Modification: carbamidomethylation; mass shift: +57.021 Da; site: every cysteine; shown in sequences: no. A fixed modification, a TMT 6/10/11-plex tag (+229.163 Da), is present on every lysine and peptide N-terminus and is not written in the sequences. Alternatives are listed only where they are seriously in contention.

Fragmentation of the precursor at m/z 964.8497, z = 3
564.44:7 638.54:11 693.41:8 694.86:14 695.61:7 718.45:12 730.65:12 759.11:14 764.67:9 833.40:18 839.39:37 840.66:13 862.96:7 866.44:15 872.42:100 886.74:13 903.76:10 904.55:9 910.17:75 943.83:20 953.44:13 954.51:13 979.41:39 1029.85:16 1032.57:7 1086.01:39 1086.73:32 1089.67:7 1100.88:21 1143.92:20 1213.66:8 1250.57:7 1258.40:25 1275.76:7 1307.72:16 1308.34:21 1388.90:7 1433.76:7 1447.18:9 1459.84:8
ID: LQLNIVEMKDENATLDGGDVLF - 99%
Mods: only the fixed ones
Calculated mass: 2891.5356 Da
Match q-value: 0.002
Species: Rattus norvegicus
Measured neutral mass: 2891.527 Da
Cleavage: one end was not made by the enzyme
Residues whose order the peaks leave open: Q2-K9, G17-D19, L21-F22
Peak assignments: 979.41 b13^2+ | 1086.01 b15^2+ | 1258.40 b19^2+ | 1143.92 b16^2+ | 943.83 b12^2+ | 1029.85 b14^2+ | 1307.72 b20^2+ | 886.74 b11^2+ | 764.67 b9^2+ | 1275.76 y21^2+ | 1032.57 y17-18^2+ | 1250.57 y12

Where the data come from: Taxonomy: Rattus norvegicus. Liver homogenised, or plasma depleted of six abundant proteins; SDS denaturation, TCEP/iodoacetamide, acetone precipitation, trypsin/LysC digest, TMT labelling, high-pH reversed-phase fractionation into 8 fractions; nanoLC C18 75 cm, Orbitrap Fusion Lumos SPS-MS3. Sample details: strain: Han Wistar (RjHan:WI); time: 12 weeks on diet; diet: CDAA and CSAA animals mixed in one TMT plex. Proteolysis: trypsin. The fragmentation method was CID, and the measurements were made on Orbitrap Fusion Lumos. Fragment masses are of low resolution, good to about 0.5 m/z.